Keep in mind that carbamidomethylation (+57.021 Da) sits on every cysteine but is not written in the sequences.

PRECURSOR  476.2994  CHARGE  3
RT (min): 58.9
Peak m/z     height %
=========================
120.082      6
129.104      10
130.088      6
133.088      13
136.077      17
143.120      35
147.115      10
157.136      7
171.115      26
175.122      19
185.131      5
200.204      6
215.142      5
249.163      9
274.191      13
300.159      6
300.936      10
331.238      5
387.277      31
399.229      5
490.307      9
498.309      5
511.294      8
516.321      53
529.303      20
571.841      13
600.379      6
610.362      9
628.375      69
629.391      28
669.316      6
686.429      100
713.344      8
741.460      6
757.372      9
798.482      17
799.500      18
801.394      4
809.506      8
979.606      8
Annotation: 175.12 y1 +R, 274.19 y2 +V, 387.28 y3 +L, 516.32 y4 +E, 686.43 y6 +GL, 529.30 b5, 628.38 b6 +V, 741.46 b7 +L, 798.48 b8 +G, 498.31 y4-H2O, 511.29 b5-H2O, 610.36 b6-H2O, 600.38 a6, 143.12 internal LG-CO, 157.14 internal IA-CO, 171.12 internal LG, 185.13 internal IA, 215.14 internal TI, 300.16 internal IAD, 399.23 internal IADV
Peptide: KTIADVLGLELVR (confident)
Modified residues: none
Backbone bonds with an ion: 8 of 12
From protein: Putative competence-damage inducible protein (cinA, A0A1D2L7N7)
Protein positions: 79-91
Species: Brochothrix thermosphacta
Stretches of unproven order: K1-D5

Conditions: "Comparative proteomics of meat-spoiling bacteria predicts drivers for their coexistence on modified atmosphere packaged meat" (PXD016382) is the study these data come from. Sample details: material: bacterial cells; medium: meat simulation medium; time: exponential growth phase. The sample was digested using trypsin. MS2 spectra: HCD, acquired on Q Exactive HF-X.